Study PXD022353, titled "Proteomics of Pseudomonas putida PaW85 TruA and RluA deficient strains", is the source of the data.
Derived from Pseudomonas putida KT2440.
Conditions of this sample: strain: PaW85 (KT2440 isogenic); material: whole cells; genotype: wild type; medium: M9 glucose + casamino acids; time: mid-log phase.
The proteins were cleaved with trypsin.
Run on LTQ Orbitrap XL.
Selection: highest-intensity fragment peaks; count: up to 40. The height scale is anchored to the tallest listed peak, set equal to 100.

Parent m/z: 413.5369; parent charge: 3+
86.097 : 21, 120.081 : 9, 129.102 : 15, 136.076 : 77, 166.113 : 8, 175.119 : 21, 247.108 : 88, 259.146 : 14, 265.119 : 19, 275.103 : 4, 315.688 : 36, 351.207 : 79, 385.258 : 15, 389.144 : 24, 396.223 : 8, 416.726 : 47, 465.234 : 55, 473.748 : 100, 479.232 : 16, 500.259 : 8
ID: EYNMALGERR
How sure: secure
PTMs: none
Mass error: +1.2 ppm
Share of listed intensity explained: 77%
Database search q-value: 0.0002
Protein's organism: Pseudomonas putida
Residues the ladder does not order: E1-Y2, G7-E8
Ion assignments:
86.097 : 21 imm L/I, 120.081 : 9 ?, 129.102 : 15 ?, 136.076 : 77 imm Y, 166.113 : 8 y(2)++, 175.119 : 21 y(1)+, 247.108 : 88 ?, 259.146 : 14 y(4)++, 265.119 : 19 a(2)+, 275.103 : 4 b(2)-H2O+, 315.688 : 36 y(5)++, 351.207 : 79 y(6)++, 385.258 : 15 ?, 389.144 : 24 b(3)-H2O+, 396.223 : 8 ?, 416.726 : 47 y(7)++, 465.234 : 55 y(8)-NH3++, 473.748 : 100 y(8)++, 479.232 : 16 ?, 500.259 : 8 y(4)-NH3+